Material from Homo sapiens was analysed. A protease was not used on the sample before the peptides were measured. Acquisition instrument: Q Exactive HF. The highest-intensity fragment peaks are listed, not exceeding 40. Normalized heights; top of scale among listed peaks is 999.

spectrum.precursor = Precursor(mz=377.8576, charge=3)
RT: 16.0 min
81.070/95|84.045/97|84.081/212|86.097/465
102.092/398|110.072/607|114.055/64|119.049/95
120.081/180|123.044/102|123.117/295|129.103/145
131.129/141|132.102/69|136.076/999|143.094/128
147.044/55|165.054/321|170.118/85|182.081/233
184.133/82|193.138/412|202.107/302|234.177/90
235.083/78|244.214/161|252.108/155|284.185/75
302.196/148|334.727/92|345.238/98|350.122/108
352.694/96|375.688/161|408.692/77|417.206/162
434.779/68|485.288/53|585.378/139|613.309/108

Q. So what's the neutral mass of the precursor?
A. 1130.551 Da. Working: subtract the proton mass 1.00728 from the m/z, then multiply by 3.

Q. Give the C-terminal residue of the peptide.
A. Tyrosine, written Y.

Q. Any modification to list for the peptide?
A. Negative.

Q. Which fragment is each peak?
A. Imm-L/I (86.097), Imm-H (110.072), Imm-F (120.081), Imm-Y (136.076), y1 (182.081), b2-17 (235.083), b2 (252.108), b6(2+) (375.688), b7-18(2+) (417.206), b5 (613.309)

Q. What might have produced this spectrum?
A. NHTFLHTVY
Assignment confidence: almost certain, 98%

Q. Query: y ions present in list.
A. y1.

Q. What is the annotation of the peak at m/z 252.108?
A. You are looking at b2 at m/z 252.108, which corresponds to the first 2 residues (NH), charge 1+.

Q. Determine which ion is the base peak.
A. mz=136.076; ion=Imm-Y; description=the immonium ion of tyrosine

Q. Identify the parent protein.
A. HLA class II histocompatibility antigen, DM alpha chain (HLA-DMA, P28067), residues 41 to 49.